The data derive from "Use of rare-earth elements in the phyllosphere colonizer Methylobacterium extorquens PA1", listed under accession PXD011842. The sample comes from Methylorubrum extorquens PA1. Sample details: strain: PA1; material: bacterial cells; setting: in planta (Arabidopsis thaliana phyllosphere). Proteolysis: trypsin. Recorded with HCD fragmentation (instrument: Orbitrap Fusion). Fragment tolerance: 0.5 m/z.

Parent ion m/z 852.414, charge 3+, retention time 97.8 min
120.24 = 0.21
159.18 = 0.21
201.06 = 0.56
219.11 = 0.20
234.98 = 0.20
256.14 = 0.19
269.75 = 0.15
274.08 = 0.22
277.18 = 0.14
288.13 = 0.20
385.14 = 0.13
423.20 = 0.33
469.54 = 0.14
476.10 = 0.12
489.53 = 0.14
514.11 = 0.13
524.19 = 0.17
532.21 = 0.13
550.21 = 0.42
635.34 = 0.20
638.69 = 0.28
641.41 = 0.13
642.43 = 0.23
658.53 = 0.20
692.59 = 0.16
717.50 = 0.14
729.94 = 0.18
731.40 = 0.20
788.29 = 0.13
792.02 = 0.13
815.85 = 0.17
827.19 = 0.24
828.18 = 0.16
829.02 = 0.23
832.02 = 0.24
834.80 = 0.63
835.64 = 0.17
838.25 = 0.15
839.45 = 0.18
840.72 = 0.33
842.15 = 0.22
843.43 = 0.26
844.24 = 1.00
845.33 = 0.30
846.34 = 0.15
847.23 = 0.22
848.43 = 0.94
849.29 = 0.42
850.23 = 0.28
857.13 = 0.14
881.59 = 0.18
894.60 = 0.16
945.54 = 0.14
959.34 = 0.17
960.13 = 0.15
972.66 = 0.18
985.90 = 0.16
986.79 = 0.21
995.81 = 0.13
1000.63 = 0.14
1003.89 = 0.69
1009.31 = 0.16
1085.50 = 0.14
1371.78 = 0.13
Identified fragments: y(2) +EA = 219.11; y(7) = 731.40; y(13) = 1371.78; y(19)^2 = 1003.89; b(3) +ASD = 274.08; b(5) +FE = 550.21; b(10) = 1085.50; b(16)^2 = 834.80; y(2)-18 = 201.06; b(3)-18 = 256.14; b(5)-18 = 532.21; b(8)-18 = 839.45; immonium F = 120.24
Possible peptides:
- ASDFEPPLDIVGPQAMRPWASAEA (confidence 0.90)
Modified residues: none; Calculated mass: 2554.2162 Da; Explained intensity: 26%; From protein: Cyclase dehydrase (TK0001_3565, A0A2N9AS12); Location: 171-194; Protein's organism: Methylorubrum extorquens; Stretches of unproven order: A1-D3, F4-E5, P6-I10, G12-M16, P18-A22, E23-A24